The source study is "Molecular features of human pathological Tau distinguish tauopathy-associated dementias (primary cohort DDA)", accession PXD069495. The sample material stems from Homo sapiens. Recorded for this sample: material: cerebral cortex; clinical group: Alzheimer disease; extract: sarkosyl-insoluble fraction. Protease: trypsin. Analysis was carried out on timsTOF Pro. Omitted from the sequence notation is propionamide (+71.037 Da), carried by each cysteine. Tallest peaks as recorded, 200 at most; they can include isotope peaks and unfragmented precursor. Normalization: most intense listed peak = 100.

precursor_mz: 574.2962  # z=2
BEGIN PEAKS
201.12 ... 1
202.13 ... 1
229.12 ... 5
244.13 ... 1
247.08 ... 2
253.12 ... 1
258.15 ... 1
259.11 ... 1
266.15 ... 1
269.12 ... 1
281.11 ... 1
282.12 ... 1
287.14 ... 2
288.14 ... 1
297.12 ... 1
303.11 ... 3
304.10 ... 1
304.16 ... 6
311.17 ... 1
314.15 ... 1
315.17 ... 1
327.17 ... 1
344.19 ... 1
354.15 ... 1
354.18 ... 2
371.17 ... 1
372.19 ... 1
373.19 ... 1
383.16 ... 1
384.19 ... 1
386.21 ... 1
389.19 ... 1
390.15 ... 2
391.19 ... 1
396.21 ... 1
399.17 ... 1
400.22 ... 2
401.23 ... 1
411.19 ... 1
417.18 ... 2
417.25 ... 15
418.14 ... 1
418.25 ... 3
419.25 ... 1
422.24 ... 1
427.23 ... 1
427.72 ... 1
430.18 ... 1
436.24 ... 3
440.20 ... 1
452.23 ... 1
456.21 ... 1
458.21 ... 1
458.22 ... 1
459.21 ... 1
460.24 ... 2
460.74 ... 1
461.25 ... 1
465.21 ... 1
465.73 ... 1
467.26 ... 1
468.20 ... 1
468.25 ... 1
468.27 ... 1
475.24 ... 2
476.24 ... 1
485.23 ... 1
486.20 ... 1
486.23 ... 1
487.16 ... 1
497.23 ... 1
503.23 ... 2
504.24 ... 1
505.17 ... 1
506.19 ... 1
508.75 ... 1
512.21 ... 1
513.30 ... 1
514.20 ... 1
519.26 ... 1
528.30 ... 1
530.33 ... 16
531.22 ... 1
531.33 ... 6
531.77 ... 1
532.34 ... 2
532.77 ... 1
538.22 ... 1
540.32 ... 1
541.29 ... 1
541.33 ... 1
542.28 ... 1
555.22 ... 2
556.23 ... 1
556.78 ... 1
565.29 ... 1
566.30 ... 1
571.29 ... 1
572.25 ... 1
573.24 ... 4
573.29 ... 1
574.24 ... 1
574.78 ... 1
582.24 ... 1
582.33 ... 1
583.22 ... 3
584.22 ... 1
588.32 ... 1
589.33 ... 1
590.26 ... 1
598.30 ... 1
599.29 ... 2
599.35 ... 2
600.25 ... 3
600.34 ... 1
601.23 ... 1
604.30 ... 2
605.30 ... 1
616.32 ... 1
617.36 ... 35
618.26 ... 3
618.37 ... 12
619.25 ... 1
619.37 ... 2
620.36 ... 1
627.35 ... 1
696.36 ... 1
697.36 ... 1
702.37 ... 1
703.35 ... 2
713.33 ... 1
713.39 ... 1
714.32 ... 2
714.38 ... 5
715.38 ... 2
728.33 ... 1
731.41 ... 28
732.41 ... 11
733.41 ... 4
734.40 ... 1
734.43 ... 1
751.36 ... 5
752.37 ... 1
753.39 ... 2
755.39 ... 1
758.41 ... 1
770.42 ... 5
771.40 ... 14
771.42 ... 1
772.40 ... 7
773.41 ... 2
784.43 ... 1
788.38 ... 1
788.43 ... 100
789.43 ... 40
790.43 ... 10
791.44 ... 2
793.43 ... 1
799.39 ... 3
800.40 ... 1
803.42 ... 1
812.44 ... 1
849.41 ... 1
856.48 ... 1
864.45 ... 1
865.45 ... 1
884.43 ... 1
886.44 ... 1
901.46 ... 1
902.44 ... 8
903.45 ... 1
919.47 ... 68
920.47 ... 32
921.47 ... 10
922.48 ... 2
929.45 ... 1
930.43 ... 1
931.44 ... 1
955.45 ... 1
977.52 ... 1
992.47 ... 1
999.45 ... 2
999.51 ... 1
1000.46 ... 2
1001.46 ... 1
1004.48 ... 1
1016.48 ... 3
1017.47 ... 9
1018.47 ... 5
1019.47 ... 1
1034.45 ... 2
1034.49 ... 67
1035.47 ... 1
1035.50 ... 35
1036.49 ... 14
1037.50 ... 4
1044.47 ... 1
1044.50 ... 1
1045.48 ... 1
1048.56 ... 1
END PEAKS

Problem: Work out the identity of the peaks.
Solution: 304.16 -> y(2) | 417.25 -> y(3) | 530.33 -> y(4) | 617.36 -> y(5) | 731.41 -> y(6) | 788.43 -> y(7) | 919.47 -> y(8) | 460.24 -> y(8)++ | 1034.49 -> y(9) | 229.12 -> b(2) | 417.18 -> b(4) | 531.22 -> b(5) | 618.26 -> b(6) | 287.14 -> y(2)-NH3 | 400.22 -> y(3)-NH3 | 513.30 -> y(4)-NH3 | 599.35 -> y(5)-H2O | 600.34 -> y(5)-NH3 | 713.39 -> y(6)-H2O | 714.38 -> y(6)-NH3 | 770.42 -> y(7)-H2O | 771.40 -> y(7)-NH3 | 386.21 -> y(7)-NH3++ | 901.46 -> y(8)-H2O | 902.44 -> y(8)-NH3 | 1016.48 -> y(9)-H2O | 1017.47 -> y(9)-NH3 | 508.75 -> y(9)-H2O++ | 399.17 -> b(4)-H2O | 514.20 -> b(5)-NH3 | 600.25 -> b(6)-H2O | 601.23 -> b(6)-NH3 | 713.33 -> b(7)-H2O | 714.32 -> b(7)-NH3 | 955.45 -> b(9)-H2O | 201.12 -> a(2) | 389.19 -> a(4) | 565.29 -> precursor-H2O++ | 247.08 -> internal-DM | 303.11 -> internal-MGN | 304.10 -> internal-DMG | 315.17 -> internal-NSL | 390.15 -> internal-MGNS | 418.14 -> internal-DMGN | 288.14 -> y(2)-NH3 M+1 | 401.23 -> y(3)-NH3 M+1 | 418.25 -> y(3) M+1 | 460.74 -> y(8)++ M+1 | 461.25 -> y(8)++ M+2 | 531.33 -> y(4) M+1 | 532.34 -> y(4) M+2 | 618.37 -> y(5) M+1 | 619.37 -> y(5) M+2 | 715.38 -> y(6)-NH3 M+1 | 732.41 -> y(6) M+1 | 733.41 -> y(6) M+2 | 771.42 -> y(7)-H2O M+1 | 772.40 -> y(7)-NH3 M+1 | 773.41 -> y(7)-NH3 M+2 | 789.43 -> y(7) M+1 | 790.43 -> y(7) M+2 | 791.44 -> y(7) M+3 | 903.45 -> y(8)-NH3 M+1 | 920.47 -> y(8) M+1 | 921.47 -> y(8) M+2 | 922.48 -> y(8) M+3 | 1018.47 -> y(9)-NH3 M+1 | 1019.47 -> y(9)-NH3 M+2 | 1035.50 -> y(9) M+1 | 1036.49 -> y(9) M+2 | 1037.50 -> y(9) M+3

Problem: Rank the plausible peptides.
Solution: IDMGNSLIER, 99%

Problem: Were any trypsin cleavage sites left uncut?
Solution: There are none.